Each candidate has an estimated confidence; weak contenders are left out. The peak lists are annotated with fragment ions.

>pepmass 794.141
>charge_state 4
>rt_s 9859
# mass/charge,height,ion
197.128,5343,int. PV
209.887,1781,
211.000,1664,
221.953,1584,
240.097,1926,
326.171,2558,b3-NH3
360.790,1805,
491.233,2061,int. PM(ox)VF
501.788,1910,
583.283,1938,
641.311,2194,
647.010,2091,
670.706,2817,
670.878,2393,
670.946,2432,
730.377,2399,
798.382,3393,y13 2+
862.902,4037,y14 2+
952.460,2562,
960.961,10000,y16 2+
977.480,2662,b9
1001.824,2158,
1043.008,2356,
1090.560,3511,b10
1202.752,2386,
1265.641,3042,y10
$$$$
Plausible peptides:
  DVKPM(ox)VFSGLYPVESNEFEDLRESLEK, 0.60
  none of these, 0.40
Observed mass: 3172.535 Da

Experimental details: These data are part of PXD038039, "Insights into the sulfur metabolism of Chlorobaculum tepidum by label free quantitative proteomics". In terms of species, the sample is from Chlorobaculum tepidum TLS. Sample conditions: material: whole cell lysate; time: 40 hours post incubation. Protein digestion was performed with trypsin. Fragmented using HCD.